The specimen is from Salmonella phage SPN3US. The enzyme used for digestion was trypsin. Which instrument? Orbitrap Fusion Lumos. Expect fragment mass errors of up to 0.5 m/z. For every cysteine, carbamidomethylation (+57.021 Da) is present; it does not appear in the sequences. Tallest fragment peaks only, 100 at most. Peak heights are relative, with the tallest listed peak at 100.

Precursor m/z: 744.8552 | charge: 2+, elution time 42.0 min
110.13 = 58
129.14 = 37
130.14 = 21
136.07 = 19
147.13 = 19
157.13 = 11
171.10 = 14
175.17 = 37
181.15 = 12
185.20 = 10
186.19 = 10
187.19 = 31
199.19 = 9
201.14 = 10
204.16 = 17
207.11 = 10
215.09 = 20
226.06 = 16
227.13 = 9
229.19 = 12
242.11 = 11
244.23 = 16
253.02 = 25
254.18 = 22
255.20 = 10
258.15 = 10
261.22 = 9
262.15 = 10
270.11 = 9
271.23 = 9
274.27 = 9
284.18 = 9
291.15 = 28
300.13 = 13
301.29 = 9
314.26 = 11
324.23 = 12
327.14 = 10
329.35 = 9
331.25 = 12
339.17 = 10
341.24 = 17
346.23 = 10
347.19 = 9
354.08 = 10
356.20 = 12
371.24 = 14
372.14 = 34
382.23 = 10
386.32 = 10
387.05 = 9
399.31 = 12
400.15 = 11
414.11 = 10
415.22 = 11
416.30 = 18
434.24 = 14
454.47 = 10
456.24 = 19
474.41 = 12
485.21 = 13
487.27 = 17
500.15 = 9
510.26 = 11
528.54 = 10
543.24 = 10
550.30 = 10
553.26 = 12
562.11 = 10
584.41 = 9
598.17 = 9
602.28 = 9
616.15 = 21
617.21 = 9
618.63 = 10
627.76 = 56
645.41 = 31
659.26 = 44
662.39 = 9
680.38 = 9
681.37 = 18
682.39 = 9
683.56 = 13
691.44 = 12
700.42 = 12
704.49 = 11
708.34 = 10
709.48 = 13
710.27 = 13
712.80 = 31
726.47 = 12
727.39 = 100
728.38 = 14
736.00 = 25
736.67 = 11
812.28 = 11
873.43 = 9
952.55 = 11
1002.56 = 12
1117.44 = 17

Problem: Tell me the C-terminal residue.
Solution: Lysine, written K.

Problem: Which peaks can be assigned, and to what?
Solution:
m/z 110.13: imm H
m/z 129.14: y1-H2O
m/z 136.07: imm Y
m/z 147.13: y1
m/z 204.16: y2
m/z 207.11: a2
m/z 291.15: y3
m/z 354.08: b3-H2O
m/z 372.14: b3
m/z 434.24: y4
m/z 487.27: b4
m/z 598.17: b5-H2O
m/z 616.15: b5
m/z 617.21: b5 M+1
m/z 627.76: y11++
m/z 659.26: y6
m/z 709.48: y12++
m/z 736.00: p-H2O++
m/z 873.43: y8
m/z 1002.56: y9
m/z 1117.44: y10

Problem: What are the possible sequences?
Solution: AYHDETLPQE[Methyl]SGK
Confidence: highly likely, 90%